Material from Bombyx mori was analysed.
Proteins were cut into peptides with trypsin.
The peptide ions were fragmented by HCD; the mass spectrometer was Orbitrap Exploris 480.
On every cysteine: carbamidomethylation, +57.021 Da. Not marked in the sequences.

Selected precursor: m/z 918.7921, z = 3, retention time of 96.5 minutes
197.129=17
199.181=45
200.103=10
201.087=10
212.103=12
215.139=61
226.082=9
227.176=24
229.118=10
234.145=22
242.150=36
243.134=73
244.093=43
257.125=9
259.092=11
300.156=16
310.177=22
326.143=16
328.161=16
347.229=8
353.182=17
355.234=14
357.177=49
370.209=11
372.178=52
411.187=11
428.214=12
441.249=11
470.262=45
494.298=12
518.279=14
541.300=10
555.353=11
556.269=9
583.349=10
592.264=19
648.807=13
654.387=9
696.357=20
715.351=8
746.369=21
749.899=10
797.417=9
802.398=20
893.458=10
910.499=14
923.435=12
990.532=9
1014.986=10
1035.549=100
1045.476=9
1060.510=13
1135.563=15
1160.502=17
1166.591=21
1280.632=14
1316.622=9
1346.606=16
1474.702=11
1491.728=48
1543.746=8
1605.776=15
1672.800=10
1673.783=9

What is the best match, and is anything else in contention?
LEEIGALDQIENLQQHENEQIYK 0.99

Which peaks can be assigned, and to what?
b2 at 243.134 | a2 at 215.139 | b3 at 372.178 | LDQ internal at 357.177 | LDQI internal at 470.262 | IGA internal at 242.150 | y2 at 310.177 | y19++ at 1135.563 | IGAL internal at 355.234 | y8 at 1060.510 | ALDQ internal at 428.214 | y7 at 923.435 | LQQ internal at 370.209 | y14++ at 893.458 | y16++ at 1014.986 | y13 at 1672.800 | y10 at 1316.622 | y11++ at 715.351 | y12 at 1543.746
Another precursor seems to contribute: AEVYSHVHMELISVDQDSGAEWPR/3 at m/z 919.10, with b2 at 201.087 | b3 at 300.156 | y9 at 1045.476 | y10 at 1160.502 | y12 at 1346.606